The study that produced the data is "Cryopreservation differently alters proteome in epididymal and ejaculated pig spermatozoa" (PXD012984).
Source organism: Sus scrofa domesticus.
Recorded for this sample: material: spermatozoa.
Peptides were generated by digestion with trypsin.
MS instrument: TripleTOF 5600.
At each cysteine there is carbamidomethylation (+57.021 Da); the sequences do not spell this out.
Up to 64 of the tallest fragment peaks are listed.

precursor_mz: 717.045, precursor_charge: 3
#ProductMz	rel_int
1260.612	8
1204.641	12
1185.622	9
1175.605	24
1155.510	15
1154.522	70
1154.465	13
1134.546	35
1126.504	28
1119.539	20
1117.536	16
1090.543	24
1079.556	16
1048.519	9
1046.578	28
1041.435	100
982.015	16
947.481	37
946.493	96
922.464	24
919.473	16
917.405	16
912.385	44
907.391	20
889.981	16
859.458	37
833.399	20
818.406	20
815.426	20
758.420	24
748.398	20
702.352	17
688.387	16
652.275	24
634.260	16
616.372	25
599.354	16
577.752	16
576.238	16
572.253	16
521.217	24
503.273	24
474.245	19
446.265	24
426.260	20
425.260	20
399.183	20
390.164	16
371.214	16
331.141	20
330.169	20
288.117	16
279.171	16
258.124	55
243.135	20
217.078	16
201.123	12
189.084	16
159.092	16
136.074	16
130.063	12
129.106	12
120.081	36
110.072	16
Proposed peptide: WAILEKDFSISGGELGPTTK
Assignment confidence: probable, 90%
Alternative assignments: nothing close
Modifications: none
Elemental formula: C98H153N23O31
Monoisotopic mass: 2148.1103 Da
Cleavages seen: 9 of 19
Order taken from the database: L4-S9, G12-E14, P17-K20
Annotation: y10 = 946.493; b2 = 258.124; y9 = 859.458; Imm-F = 120.081; y6 = 616.372; y5 = 503.273; y4 = 446.265; b9 = 1090.543; b15-17^2 = 815.426; y5-18^2 = 243.135; y19^2 = 982.015; y17^2 = 889.981; Imm-W = 159.092; b3 = 371.214; y6-17 = 599.354; b10-18 = 1185.622